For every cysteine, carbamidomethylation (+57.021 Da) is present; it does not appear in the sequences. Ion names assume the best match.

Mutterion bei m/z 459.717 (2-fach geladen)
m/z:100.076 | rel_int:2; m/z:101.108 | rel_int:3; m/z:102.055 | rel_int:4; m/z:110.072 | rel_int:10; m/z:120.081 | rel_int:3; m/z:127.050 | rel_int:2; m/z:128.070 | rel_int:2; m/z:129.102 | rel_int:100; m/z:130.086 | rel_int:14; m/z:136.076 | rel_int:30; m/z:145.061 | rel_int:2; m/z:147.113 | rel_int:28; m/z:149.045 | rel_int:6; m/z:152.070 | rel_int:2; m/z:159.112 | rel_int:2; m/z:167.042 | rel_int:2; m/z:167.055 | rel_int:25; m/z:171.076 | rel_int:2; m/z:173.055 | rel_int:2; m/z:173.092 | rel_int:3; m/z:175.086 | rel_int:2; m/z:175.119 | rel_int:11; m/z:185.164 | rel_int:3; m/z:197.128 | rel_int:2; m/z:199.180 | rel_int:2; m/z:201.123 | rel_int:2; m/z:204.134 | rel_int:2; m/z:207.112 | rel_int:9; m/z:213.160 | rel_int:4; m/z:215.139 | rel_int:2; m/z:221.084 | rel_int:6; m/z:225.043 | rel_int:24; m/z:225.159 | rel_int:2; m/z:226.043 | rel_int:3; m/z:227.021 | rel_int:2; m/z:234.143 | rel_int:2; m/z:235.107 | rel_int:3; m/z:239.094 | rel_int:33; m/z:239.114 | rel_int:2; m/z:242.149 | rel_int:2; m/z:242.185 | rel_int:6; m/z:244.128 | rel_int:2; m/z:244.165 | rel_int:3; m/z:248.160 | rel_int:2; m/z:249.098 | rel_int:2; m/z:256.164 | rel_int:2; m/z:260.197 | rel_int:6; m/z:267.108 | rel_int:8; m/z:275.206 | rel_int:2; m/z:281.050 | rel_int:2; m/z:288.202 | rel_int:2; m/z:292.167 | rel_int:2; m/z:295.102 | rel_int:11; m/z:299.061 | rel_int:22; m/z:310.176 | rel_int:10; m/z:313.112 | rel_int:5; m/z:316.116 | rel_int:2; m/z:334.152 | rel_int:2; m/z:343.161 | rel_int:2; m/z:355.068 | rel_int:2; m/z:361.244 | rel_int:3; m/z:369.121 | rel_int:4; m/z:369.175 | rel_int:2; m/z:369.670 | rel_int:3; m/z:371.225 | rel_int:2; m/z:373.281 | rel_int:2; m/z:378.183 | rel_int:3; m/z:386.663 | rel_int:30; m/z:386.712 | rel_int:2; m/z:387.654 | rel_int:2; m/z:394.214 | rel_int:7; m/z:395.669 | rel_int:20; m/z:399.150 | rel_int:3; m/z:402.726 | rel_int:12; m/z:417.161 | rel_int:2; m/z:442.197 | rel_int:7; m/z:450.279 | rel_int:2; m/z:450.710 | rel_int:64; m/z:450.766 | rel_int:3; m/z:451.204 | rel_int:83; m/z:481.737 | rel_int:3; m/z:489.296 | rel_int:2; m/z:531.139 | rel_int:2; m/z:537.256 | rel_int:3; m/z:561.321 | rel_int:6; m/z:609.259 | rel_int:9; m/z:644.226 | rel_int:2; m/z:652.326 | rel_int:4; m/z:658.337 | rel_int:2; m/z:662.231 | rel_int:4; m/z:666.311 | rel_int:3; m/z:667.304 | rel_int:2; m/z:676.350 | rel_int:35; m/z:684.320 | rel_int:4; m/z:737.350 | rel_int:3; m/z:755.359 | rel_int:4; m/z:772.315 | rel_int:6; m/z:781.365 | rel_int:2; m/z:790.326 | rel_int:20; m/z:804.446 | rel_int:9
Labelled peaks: {"y1 +K": 147.113, "y2 +Y": 310.176, "y6": 652.326, "y7 +E": 781.365, "b2 +HE": 267.108, "b6": 609.259, "b7 +Y": 772.315, "b7²⁺": 386.663, "y1-H2O": 129.102, "y1-NH3": 130.086, "y2-H2O": 292.167, "b2-H2O": 249.098, "a2": 239.114, "parent-H2O²⁺": 450.710, "parent-NH3²⁺": 451.204, "int GGLD": 343.161, "imm. K": 101.108, "imm. E": 102.055, "imm. H": 110.072, "imm. Y": 136.076}
Proposed peptide: HEGGLDYK, 0.60
Neutral mass: 917.419 Da
Apparently also in the isolation window: LKDAETLK [z=2] - b2 242.185, y2 260.197, y3 361.244, y5 561.321, b6 658.337, y6 676.350, y7 804.446

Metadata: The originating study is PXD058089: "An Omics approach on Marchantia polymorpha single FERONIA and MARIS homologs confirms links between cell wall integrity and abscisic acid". The sample under study is from Marchantia polymorpha. Sample conditions: run type: fraction series; material: thallus with rhizoids; pooled conditions: Tak-1, Tak-2, Mpfer-1, Mpmri-1; extract: strong cation exchange fractionation; fraction: SCX fraction 7. The peptides result from digestion with trypsin. Instrument used: Q Exactive Plus. Fragmentation used: HCD.